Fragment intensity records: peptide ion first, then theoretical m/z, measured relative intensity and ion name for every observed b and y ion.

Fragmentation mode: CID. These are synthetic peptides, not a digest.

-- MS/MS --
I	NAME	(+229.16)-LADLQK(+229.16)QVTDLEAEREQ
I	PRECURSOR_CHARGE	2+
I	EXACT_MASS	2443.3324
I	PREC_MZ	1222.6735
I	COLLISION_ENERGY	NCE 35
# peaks
343.2543, 10 [b1+]
414.2914, 30 [b2+]
432.2201, 70 [y3+]
529.3184, 270 [b3+]
561.2627, 20 [y4+]
632.2998, 210 [y5+]
642.4024, 40 [b4+]
659.3177, 10 [y11++]
677.9266, 20 [b8++]
728.4504, 50 [b9++]
761.3424, 50 [y6+]
770.4610, 70 [b5+]
785.9639, 120 [b10++]
837.9467, 50 [y12++]
842.5059, 40 [b11++]
874.4265, 999 [y7+]
901.9760, 30 [y13++]
907.0272, 80 [b12++]
942.5458, 40 [b13++]
958.5179, 839 [y14++]
989.4534, 90 [y8+]
1007.0671, 50 [b14++]
1016.0314, 80 [y15++]
1051.5499, 50 [y16++]
1085.1177, 180 [b15++]
1090.5011, 150 [y9+]
1127.7189, 170 [b6+]
1149.6389, 490 [b16++]
1189.5696, 100 [y10+]
1255.7775, 150 [b7+]
1317.6281, 80 [y11+]
1354.8458, 140 [b8+]
1455.8936, 60 [b9+]
1570.9205, 859 [b10+]
1674.8860, 80 [y12+]
1684.0045, 50 [b11+]
1802.9446, 30 [y13+]
1813.0471, 130 [b12+]
1884.0842, 30 [b13+]
1916.0287, 180 [y14+]

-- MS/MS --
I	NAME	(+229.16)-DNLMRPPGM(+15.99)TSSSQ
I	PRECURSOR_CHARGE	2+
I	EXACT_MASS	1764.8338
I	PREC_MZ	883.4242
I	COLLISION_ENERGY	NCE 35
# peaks
345.1971, 250 [b1+]
703.3646, 250 [b4+]
810.3298, 500 [y8+]
859.4658, 999 [b5+]
907.3826, 500 [y9+]

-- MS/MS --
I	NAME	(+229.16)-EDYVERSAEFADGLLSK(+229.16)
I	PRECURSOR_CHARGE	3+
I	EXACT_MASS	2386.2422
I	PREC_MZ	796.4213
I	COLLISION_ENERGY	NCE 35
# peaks
359.2128, 50 [b1+]
376.2757, 100 [y1+]
463.3078, 250 [y2+]
474.2397, 320 [b2+]
511.2612, 60 [b6++]
554.7772, 30 [b7++]
576.3918, 320 [y3+]
590.2958, 60 [b8++]
637.3031, 60 [b3+]
654.8171, 310 [b9++]
689.4759, 60 [y4+]
728.3513, 150 [b10++]
736.3715, 80 [b4+]
746.4974, 999 [y5+]
761.9250, 130 [y12++]
763.8699, 240 [b11++]
821.3834, 939 [b12++]
826.4463, 70 [y13++]
849.8940, 180 [b13++]
861.5243, 100 [y6+]
865.4141, 110 [b5+]
875.9805, 30 [y14++]
906.4361, 310 [b14++]
932.5614, 60 [y7+]
957.5121, 529 [y15++]
962.9781, 240 [b15++]
1006.4941, 120 [b16++]
1015.0256, 140 [y16++]
1079.6299, 200 [y8+]
1108.5472, 40 [b7+]
1208.6724, 20 [y9+]
1279.7096, 10 [y10+]
1308.6270, 10 [b9+]
1366.7416, 30 [y11+]
1641.7594, 40 [b12+]

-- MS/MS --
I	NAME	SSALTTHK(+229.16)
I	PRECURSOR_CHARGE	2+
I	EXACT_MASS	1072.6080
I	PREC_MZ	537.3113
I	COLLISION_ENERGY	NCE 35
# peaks
175.0713, 71 [b2+]
246.1084, 171 [b3+]
349.6770, 43 [b7++]
358.2186, 271 [y4++]
359.1925, 128 [b4+]
376.2757, 628 [y1+]
414.7607, 385 [y5++]
450.2792, 257 [y6++]
460.2402, 171 [b5+]
493.7953, 157 [y7++]
513.3347, 999 [y2+]
561.2878, 29 [b6+]
614.3823, 685 [y3+]
698.3468, 157 [b7+]
715.4300, 614 [y4+]
828.5141, 71 [y5+]
899.5512, 86 [y6+]

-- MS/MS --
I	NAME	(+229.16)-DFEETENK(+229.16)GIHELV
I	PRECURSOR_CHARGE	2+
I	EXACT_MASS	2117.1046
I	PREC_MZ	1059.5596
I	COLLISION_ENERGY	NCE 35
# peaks
345.1971, 100 [b1+]
492.2656, 30 [b2+]
497.2718, 30 [y4+]
621.3082, 80 [b3+]
667.3774, 20 [y6+]
684.8879, 40 [y10++]
726.3746, 30 [b8++]
749.4092, 10 [y11++]
750.3508, 80 [b4+]
754.8853, 140 [b9++]
811.4273, 190 [b10++]
813.9305, 20 [y12++]
851.3984, 40 [b5+]
879.9568, 330 [b11++]
887.4647, 260 [y13++]
944.4781, 999 [b12++]
980.4410, 190 [b6+]
1001.0201, 589 [b13++]
1024.6353, 60 [y7+]
1094.4840, 50 [b7+]
1138.6782, 80 [y8+]
1267.7208, 40 [y9+]
1368.7684, 50 [y10+]
1451.7418, 60 [b8+]
1497.8110, 40 [y11+]
1508.7633, 50 [b9+]
1621.8474, 100 [b10+]
1626.8536, 20 [y12+]
1773.9220, 60 [y13+]
1887.9489, 20 [b12+]

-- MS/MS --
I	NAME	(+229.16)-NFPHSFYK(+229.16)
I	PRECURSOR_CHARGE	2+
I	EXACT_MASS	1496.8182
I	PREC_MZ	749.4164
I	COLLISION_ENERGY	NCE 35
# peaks
344.2131, 340 [b1+]
376.2757, 180 [y1+]
406.7163, 10 [b5++]
455.7528, 50 [y5++]
491.2816, 470 [b2+]
504.2792, 40 [y6++]
539.3391, 210 [y2+]
561.7822, 20 [b7++]
577.8134, 30 [y7++]
588.3343, 40 [b3+]
686.4075, 190 [y3+]
725.3932, 140 [b4+]
773.4395, 280 [y4+]
812.4252, 90 [b5+]
910.4984, 140 [y5+]
959.4937, 60 [b6+]
1007.5512, 999 [y6+]
1122.5570, 120 [b7+]
1154.6196, 160 [y7+]

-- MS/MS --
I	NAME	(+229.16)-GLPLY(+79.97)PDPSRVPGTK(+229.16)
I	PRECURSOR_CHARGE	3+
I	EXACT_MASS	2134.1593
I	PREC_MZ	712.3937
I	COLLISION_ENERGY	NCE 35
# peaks
287.1917, 20 [b1+]
376.2757, 90 [y1+]
400.2757, 80 [b2+]
443.7872, 20 [y6++]
477.3234, 20 [y2+]
534.3448, 10 [y3+]
535.8296, 999 [y8++]
593.3431, 10 [y9++]
610.4125, 20 [b4+]
631.3976, 180 [y4+]
641.8694, 40 [y10++]
703.3575, 170 [b10++]
730.4661, 40 [y5+]
752.8918, 160 [b11++]
819.9263, 30 [y12++]
829.9289, 10 [b13++]
853.4422, 40 [b5+]
868.4527, 90 [y13++]
880.4527, 20 [b14++]
924.9948, 10 [y14++]
950.4950, 20 [b6+]
1065.5220, 480 [b7+]
1070.6520, 10 [y8+]

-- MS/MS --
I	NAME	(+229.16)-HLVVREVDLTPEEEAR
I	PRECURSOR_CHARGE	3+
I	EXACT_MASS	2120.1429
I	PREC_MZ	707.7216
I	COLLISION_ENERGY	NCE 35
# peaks
246.1561, 103 [y2+]
290.1944, 10 [b3++]
317.1456, 21 [y5++]
339.7286, 31 [b4++]
365.6719, 21 [y6++]
367.2291, 62 [b1+]
375.1987, 51 [y3+]
416.1958, 41 [y7++]
417.7792, 62 [b5++]
472.7378, 21 [y8++]
480.3132, 51 [b2+]
482.3005, 82 [b6++]
504.2412, 103 [y4+]
530.2513, 31 [y9++]
531.8347, 41 [b7++]
579.3816, 103 [b3+]
589.3481, 999 [b8++]
633.2839, 41 [y5+]
644.3068, 51 [y11++]
645.8902, 82 [b9++]
678.4500, 93 [b4+]
696.4141, 144 [b10++]
722.3574, 51 [y12++]
730.3366, 165 [y6+]
744.9404, 10 [b11++]
771.8915, 41 [y13++]
809.4617, 175 [b12++]
821.4258, 62 [y14++]
831.3843, 72 [y7+]
834.5511, 21 [b5+]
873.9830, 711 [b13++]
877.9678, 144 [y15++]
938.5043, 391 [b14++]
944.4683, 402 [y8+]
974.0229, 103 [b15++]
1059.4952, 51 [y9+]
1158.5637, 31 [y10+]
1177.6891, 21 [b8+]
1287.6063, 41 [y11+]
1290.7732, 21 [b9+]
1391.8208, 31 [b10+]

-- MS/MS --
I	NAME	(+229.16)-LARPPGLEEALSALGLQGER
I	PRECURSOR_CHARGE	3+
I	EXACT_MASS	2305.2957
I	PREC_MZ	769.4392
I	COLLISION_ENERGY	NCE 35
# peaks
285.6999, 22 [b3++]
330.1772, 22 [y6++]
334.2263, 11 [b4++]
343.2543, 78 [b1+]
361.1830, 100 [y3+]
382.7527, 11 [b5++]
386.7192, 22 [y7++]
411.2634, 89 [b6++]
414.2914, 78 [b2+]
467.8054, 89 [b7++]
489.2416, 78 [y4+]
532.3267, 577 [b8++]
570.3925, 111 [b3+]
596.8480, 999 [b9++]
602.3256, 122 [y5+]
632.3666, 943 [b10++]
659.3471, 733 [y6+]
667.4453, 22 [b4+]
686.8570, 22 [y13++]
688.9086, 888 [b11++]
732.4246, 977 [b12++]
743.3990, 55 [y14++]
772.4312, 22 [y7+]
820.4361, 22 [y16++]
821.5195, 11 [b6+]
824.4852, 611 [b14++]
843.4683, 322 [y8+]
852.9959, 877 [b15++]
868.9625, 266 [y17++]
909.5380, 266 [b16++]
930.5003, 744 [y9+]
934.6036, 22 [b7+]
947.0131, 33 [y18++]
973.5673, 333 [b17++]
982.5316, 311 [y19++]
1002.0780, 78 [b18++]
1043.5844, 266 [y10+]
1063.6461, 55 [b8+]
1066.5992, 533 [b19++]
1114.6215, 344 [y11+]
1192.6887, 44 [b9+]
1243.6641, 189 [y12+]
1263.7258, 100 [b10+]
1372.7067, 44 [y13+]
1376.8099, 33 [b11+]
1463.8419, 22 [b12+]
1534.8790, 33 [b13+]
1542.8123, 11 [y15+]
1647.9631, 11 [b14+]
1736.9177, 22 [y17+]

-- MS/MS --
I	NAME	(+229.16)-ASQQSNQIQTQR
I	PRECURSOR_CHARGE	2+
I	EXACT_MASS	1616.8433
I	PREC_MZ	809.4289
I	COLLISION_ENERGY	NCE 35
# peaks
301.2073, 193 [b1+]
303.1775, 23 [y2+]
387.2169, 45 [y6++]
388.2393, 114 [b2+]
404.2252, 204 [y3+]
516.2979, 511 [b3+]
532.2838, 409 [y4+]
551.7836, 23 [y9++]
644.3565, 522 [b4+]
645.3679, 386 [y5+]
659.3289, 34 [y11++]
731.3885, 522 [b5+]
773.4265, 511 [y6+]
845.4315, 193 [b6+]
887.4694, 182 [y7+]
973.4901, 659 [b7+]
974.5014, 670 [y8+]
1086.5741, 613 [b8+]
1102.5599, 568 [y9+]
1214.6327, 726 [b9+]
1230.6185, 136 [y10+]
1315.6804, 91 [b10+]
1317.6505, 999 [y11+]
1443.7389, 114 [b11+]

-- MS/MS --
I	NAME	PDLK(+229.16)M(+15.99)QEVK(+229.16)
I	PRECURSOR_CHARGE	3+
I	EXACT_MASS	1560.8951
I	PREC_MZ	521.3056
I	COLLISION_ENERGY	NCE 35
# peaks
213.0870, 150 [b2+]
326.1711, 100 [b3+]
342.2181, 300 [b4++]
376.2757, 999 [y1+]
415.7358, 300 [b5++]
440.2440, 200 [y5++]
475.3441, 999 [y2+]
479.7651, 450 [b6++]
544.2864, 500 [b7++]
593.8206, 200 [b8++]
604.3867, 599 [y3+]
618.8729, 300 [y6++]
675.4150, 250 [y7++]
683.4290, 300 [b4+]
732.4453, 350 [y4+]
830.4644, 50 [b5+]
879.4807, 100 [y5+]

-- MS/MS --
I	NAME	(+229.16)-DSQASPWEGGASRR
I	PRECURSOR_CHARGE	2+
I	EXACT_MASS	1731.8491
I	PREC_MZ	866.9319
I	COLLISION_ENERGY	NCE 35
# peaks
345.1971, 40 [b1+]
560.2878, 30 [b3+]
587.2916, 10 [y11++]
603.3322, 90 [y6+]
631.3249, 40 [b4+]
694.8369, 999 [y13++]
718.3569, 60 [b5+]
779.8760, 130 [b13++]
815.4097, 10 [b6+]
1001.4890, 10 [b7+]
1015.5068, 20 [y9+]
1102.5388, 20 [y10+]
1130.5316, 100 [b8+]
1388.6665, 20 [y13+]
1558.7448, 70 [b13+]

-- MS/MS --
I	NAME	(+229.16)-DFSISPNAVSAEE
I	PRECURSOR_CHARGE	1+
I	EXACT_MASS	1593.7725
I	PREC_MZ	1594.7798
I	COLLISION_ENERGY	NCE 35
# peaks
492.2656, 80 [b2+]
579.2976, 330 [b3+]
692.3817, 509 [b4+]
779.4137, 919 [b5+]
816.3734, 90 [y8+]
876.4664, 20 [b6+]
903.4054, 50 [y9+]
990.5094, 360 [b7+]
1016.4895, 10 [y10+]
1061.5465, 789 [b8+]
1103.5215, 20 [y11+]
1160.6149, 999 [b9+]
1247.6470, 330 [b10+]
1250.5900, 40 [y12+]
1318.6841, 270 [b11+]
1447.7267, 689 [b12+]

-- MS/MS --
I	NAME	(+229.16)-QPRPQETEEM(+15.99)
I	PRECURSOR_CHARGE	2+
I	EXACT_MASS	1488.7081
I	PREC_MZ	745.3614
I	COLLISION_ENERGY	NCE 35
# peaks
295.0958, 45 [y2+]
358.2288, 295 [b1+]
418.7506, 45 [b5++]
424.1384, 45 [y3+]
483.2719, 431 [b6++]
518.2242, 45 [y8++]
525.1861, 91 [y4+]
533.7958, 114 [b7++]
566.7506, 45 [y9++]
598.3171, 454 [b8++]
611.3827, 204 [b3+]
654.2287, 454 [y5+]
662.8384, 999 [b9++]
708.4354, 114 [b4+]
836.4940, 23 [b5+]
879.3400, 114 [y7+]
965.5366, 91 [b6+]
1066.5842, 45 [b7+]
1132.4939, 318 [y9+]
1195.6268, 91 [b8+]
1324.6694, 68 [b9+]